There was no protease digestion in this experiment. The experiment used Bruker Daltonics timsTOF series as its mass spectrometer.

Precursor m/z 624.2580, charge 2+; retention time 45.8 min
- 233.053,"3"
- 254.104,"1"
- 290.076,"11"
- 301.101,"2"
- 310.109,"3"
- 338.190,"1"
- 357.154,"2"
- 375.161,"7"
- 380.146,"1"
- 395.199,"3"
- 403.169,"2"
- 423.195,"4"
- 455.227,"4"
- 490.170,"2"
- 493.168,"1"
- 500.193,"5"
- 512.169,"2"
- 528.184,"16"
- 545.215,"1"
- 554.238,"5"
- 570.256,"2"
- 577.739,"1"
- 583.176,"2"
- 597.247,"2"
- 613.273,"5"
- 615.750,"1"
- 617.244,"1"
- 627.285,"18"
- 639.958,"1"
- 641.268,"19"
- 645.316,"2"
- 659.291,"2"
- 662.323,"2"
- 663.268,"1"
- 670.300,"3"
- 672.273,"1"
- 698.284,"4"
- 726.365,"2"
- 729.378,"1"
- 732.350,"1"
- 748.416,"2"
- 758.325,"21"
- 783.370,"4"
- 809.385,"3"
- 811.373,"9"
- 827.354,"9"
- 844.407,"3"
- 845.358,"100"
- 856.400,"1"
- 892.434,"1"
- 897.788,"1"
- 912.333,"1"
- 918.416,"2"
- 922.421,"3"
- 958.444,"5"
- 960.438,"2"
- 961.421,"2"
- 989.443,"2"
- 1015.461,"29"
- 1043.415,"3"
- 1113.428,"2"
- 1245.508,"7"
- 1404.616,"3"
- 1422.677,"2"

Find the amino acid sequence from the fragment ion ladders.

The precursor has m/z 624.2580 and charge 2+, which gives a neutral mass of 1246.501 Da.

Starting from water plus a proton (19.018), the y series reads from the C-terminus:
y? 455.227: +436.209 = a gap, left open
y? 570.256: +115.029 = D
y? 627.285: +57.029 = G
y? 758.325: +131.040 = M
y? 845.358: +87.033 = S
y? 958.444: +113.086 = L/I
y? 1015.461: +57.017 = G
From the last y ion to the whole peptide (MH+): 232.05 = tentatively C + E, order unknown

b series, N-terminal residue first, counted from a proton (1.007):
b2 233.053: +232.046 = tentatively C + E, order unknown
b3 290.076: +57.023 = G
b4 403.169: +113.093 = L/I
b? 1043.415: +640.246 = a gap, left open
Remaining mass between the last b ion and MH+ - H2O: 186.08 = W

Between the cleavages of b 1043.415 and y 455.227, by the precursor mass: 250.13 = tentatively H + L/I, order unknown

These steps get as far as <232.046>GLSMGD<250.13>W, leaving the gaps open. L stands for leucine or isoleucine, which have the same mass.

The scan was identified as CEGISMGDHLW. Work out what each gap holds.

Gap 232.046 -> CE (232.052)
Gap 250.13 -> HL (250.143)
The peptide's calculated mass is 1246.511 Da.

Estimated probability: 0.99
Fragment matches: 455.227: y3, 570.256: y4, 627.285: y5, 758.325: y6, 845.358: y7, 423.195: y7 2+, 958.444: y8, 1015.461: y9, 233.053: b2, 290.076: b3, 403.169: b4, 1043.415: b10, 827.354: y7-H2O, 912.333: b9-H2O, 615.750: parent-NH3 2+, 310.109: int. GDH